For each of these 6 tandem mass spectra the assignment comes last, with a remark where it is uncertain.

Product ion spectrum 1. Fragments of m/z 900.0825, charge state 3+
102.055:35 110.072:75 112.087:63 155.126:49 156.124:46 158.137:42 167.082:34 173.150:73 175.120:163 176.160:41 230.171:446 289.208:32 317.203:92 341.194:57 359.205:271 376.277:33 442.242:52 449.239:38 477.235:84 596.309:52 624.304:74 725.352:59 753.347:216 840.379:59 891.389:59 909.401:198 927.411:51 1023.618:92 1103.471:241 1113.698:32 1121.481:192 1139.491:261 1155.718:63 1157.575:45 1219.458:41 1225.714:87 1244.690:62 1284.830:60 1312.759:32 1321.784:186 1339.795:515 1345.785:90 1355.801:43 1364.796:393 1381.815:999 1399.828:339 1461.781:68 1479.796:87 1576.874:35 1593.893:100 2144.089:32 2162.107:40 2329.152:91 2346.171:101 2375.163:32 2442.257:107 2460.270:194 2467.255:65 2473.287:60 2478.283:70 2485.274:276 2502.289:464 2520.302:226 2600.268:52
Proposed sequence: [TMT6plex]-SC[Carbamidomethyl]FESS[Phospho]PDPELK[TMT6plex]SRT[Phospho]PSR 90%
Mods: a TMT 6/10/11-plex tag on the N-terminus, carbamidomethylation on C2, phosphorylation on S6, a TMT 6/10/11-plex tag on K12 and phosphorylation on T15; Theoretical neutral mass: 2697.2276 Da; Mass error: -0.7 ppm
Fragment annotation: [(102.055, "Imm-E"), (112.087, "Imm-R-NH3"), (175.120, "y1"), (230.171, "cleaved tag"), (289.208, "a1"), (317.203, "b1"), (341.194, "y3-H2O"), (359.205, "y3"), (442.242, "y4-H3PO4"), (449.239, "a2"), (477.235, "b2"), (596.309, "a3"), (624.304, "b3"), (725.352, "a4"), (753.347, "b4"), (840.379, "b5"), (909.401, "b6-H3PO4"), (1121.481, "b8-H3PO4"), (1155.718, "y8-H3PO4"), (1219.458, "b8"), (1381.815, "y10-H3PO4"), (1461.781, "y10-H2O"), (1479.796, "y10"), (1593.893, "y12-H3PO4")]

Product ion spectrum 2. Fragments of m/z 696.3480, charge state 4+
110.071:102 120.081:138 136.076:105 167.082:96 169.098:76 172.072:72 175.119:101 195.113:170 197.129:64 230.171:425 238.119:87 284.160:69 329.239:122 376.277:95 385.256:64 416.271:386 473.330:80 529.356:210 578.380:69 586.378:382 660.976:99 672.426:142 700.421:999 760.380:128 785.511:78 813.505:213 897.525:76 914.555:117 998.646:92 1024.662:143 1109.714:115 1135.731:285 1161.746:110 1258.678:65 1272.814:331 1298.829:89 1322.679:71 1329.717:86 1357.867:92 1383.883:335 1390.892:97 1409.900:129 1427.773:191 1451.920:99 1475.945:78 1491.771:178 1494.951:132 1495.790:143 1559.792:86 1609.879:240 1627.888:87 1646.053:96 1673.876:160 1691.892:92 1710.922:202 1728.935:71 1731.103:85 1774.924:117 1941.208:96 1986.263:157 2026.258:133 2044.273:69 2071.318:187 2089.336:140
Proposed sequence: [TMT6plex]-VSIGNITLS[Phospho]PAISRHS[Phospho]PVQM[Oxidation]NR 75%; else [TMT6plex]-VSIGNITLS[Phospho]PAIS[Phospho]RHSPVQM[Oxidation]NR 10%; else something unlisted 15%
Localization is not certain.
Fragment annotation (first sequence): [(110.071, "Imm-H"), (175.119, "y1"), (230.171, "cleaved tag"), (329.239, "b1"), (416.271, "b2"), (529.356, "b3"), (586.378, "b4"), (672.426, "a5"), (700.421, "b5"), (760.380, "y6"), (785.511, "a6"), (813.505, "b6"), (897.525, "b7-NH3"), (914.555, "b7"), (1322.679, "y11-H3PO4")]

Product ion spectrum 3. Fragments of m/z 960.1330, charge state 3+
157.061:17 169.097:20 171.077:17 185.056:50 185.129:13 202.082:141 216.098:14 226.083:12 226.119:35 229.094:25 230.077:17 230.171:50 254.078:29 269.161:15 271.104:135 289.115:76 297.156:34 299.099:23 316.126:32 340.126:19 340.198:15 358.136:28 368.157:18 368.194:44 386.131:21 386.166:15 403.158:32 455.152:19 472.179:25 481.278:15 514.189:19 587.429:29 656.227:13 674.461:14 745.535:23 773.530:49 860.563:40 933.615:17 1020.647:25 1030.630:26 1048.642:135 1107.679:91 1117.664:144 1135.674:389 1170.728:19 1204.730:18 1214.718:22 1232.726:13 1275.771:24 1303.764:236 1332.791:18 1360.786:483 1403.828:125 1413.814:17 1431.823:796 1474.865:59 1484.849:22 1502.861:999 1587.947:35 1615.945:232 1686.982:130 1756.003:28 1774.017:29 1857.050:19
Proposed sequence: [TMT6plex]-K[TMT6plex]SVSTSSPAGAAIASTSGASNNSSS[Phospho]N 65%; else [TMT6plex]-K[TMT6plex]SVSTSSPAGAAIASTSGASNNSS[Phospho]SN 10%; else [TMT6plex]-K[TMT6plex]SVSTSSPAGAAIASTSGAS[Phospho]NNSSSN 5%; else [TMT6plex]-K[TMT6plex]SVSTSSPAGAAIASTS[Phospho]GASNNSSSN 5%
Localization is not certain.
Fragment annotation (first sequence): [(169.097, "internal-PA"), (185.129, "internal-AI"), (202.082, "y2-H3PO4"), (216.098, "internal-SGA"), (226.119, "internal-PAG"), (229.094, "internal-NN"), (230.171, "cleaved tag"), (289.115, "y3-H3PO4"), (297.156, "internal-PAGA"), (316.126, "internal-SNN"), (368.194, "internal-PAGAA"), (403.158, "internal-SNNS"), (481.278, "internal-PAGAAI"), (587.429, "b1"), (674.461, "b2"), (745.535, "a3"), (773.530, "b3"), (860.563, "b4"), (1020.647, "a6"), (1030.630, "b6-H2O"), (1048.642, "b6"), (1107.679, "a7"), (1117.664, "b7-H2O"), (1135.674, "b7"), (1204.730, "a8"), (1214.718, "b8-H2O"), (1232.726, "b8"), (1275.771, "a9"), (1303.764, "b9"), (1332.791, "a10"), (1360.786, "b10"), (1403.828, "a11"), (1413.814, "b11-H2O"), (1431.823, "b11"), (1474.865, "a12"), (1484.849, "b12-H2O"), (1502.861, "b12"), (1587.947, "a13"), (1615.945, "b13"), (1686.982, "b14"), (1756.003, "b15-H2O"), (1774.017, "b15"), (1857.050, "b16-H2O")]

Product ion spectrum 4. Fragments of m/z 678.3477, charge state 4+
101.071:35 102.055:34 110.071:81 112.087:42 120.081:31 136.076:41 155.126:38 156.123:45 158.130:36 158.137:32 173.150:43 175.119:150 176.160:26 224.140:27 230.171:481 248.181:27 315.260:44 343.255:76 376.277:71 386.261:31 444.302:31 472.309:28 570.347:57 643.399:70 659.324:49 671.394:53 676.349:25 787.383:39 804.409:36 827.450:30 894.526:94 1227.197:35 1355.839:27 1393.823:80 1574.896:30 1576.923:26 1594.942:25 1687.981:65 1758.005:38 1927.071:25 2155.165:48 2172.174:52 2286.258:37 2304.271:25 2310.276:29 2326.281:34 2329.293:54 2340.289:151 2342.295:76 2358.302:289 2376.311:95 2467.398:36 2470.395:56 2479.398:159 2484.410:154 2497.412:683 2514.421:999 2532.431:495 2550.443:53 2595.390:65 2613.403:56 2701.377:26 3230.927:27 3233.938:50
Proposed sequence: [TMT6plex]-LTGS[Phospho]TS[Phospho]SLNK[TMT6plex]LSVQSSGNRR 45%; else [TMT6plex]-LTGS[Phospho]TSS[Phospho]LNK[TMT6plex]LSVQSSGNRR 25%; else [TMT6plex]-LTGST[Phospho]S[Phospho]SLNK[TMT6plex]LSVQSSGNRR 5%; else something unlisted 25%
Localization is not certain.
Fragment annotation (first sequence): [(101.071, "Imm-Q"), (112.087, "Imm-R-NH3"), (175.119, "y1"), (230.171, "cleaved tag"), (315.260, "a1"), (343.255, "b1"), (444.302, "b2"), (570.347, "b4-H3PO4"), (659.324, "y6-NH3"), (671.394, "b5-H3PO4"), (676.349, "y6"), (787.383, "y7-NH3"), (804.409, "y7"), (1574.896, "y12"), (1687.981, "y13")]

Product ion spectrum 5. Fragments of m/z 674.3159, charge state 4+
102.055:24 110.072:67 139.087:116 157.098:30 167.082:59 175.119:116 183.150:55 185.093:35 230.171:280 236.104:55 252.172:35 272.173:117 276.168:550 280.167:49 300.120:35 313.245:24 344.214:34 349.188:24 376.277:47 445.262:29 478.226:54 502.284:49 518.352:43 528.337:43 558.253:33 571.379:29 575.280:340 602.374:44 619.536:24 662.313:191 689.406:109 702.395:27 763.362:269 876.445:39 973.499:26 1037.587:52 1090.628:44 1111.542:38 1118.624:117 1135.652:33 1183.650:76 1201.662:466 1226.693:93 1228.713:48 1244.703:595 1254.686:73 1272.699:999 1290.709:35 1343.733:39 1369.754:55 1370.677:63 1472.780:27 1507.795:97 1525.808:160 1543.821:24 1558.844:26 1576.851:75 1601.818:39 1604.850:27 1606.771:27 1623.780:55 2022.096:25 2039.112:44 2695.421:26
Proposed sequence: [TMT6plex]-NTGGDSK[TMT6plex]TAPS[Phospho]S[Phospho]PLTSPSDTR 35%; else [TMT6plex]-NTGGDSK[TMT6plex]T[Phospho]APSS[Phospho]PLTSPSDTR 35%; else [TMT6plex]-NTGGDS[Phospho]K[TMT6plex]TAPSS[Phospho]PLTSPSDTR 15%; else [TMT6plex]-NTGGDSK[TMT6plex]T[Phospho]APS[Phospho]SPLTSPSDTR 10%
Localization is not certain.
Fragment annotation (first sequence): [(157.098, "internal-SP-CO"), (167.082, "internal-SP-H2O"), (175.119, "y1"), (185.093, "internal-SP"), (230.171, "cleaved tag"), (276.168, "y2"), (300.120, "internal-PSD"), (344.214, "b1"), (445.262, "b2"), (478.226, "y4"), (502.284, "b3"), (558.253, "y5-NH3"), (575.280, "y5"), (662.313, "y6"), (763.362, "y7"), (876.445, "y8"), (973.499, "y9"), (1090.628, "a7"), (1118.624, "b7"), (1201.662, "b8-H2O"), (1272.699, "b9-H2O"), (1290.709, "b9"), (1369.754, "b10-H2O"), (1623.780, "b12-H3PO4")]

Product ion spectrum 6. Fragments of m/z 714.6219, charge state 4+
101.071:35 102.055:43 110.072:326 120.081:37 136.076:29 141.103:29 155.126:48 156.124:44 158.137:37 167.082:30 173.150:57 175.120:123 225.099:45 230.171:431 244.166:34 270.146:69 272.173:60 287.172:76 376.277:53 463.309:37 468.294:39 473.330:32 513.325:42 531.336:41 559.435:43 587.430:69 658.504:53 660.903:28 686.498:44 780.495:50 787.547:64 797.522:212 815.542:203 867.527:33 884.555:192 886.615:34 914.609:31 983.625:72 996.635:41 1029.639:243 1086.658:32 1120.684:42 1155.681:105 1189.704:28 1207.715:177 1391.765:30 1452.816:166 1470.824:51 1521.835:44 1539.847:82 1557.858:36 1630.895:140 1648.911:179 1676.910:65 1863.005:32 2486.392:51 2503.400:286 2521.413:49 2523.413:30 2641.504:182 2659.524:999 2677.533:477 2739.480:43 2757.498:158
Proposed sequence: [TMT6plex]-K[TMT6plex]VEVDGS[Phospho]LS[Phospho]DSHVSPPAK[TMT6plex]R 65%; else [TMT6plex]-K[TMT6plex]VEVDGS[Phospho]LSDS[Phospho]HVSPPAK[TMT6plex]R 30%
Localization is not certain.
Fragment annotation (first sequence): [(102.055, "Imm-E"), (110.072, "Imm-H"), (175.120, "y1"), (230.171, "cleaved tag"), (559.435, "a1"), (587.430, "b1"), (658.504, "a2"), (686.498, "b2"), (780.495, "y5-NH3"), (787.547, "a3"), (797.522, "y5"), (815.542, "b3"), (867.527, "y6-NH3"), (884.555, "y6"), (886.615, "a4"), (914.609, "b4"), (983.625, "y7"), (1029.639, "b5"), (1086.658, "b6"), (1120.684, "y8"), (1155.681, "b7-H3PO4"), (1189.704, "y9-H2O"), (1207.715, "y9"), (1391.765, "y11-H3PO4")]

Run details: The sample was taken from Homo sapiens. The protease used was trypsin. Acquisition instrument: Q Exactive HF-X. Fragment peaks have been charge-reduced to 1+ wherever their charge could be determined.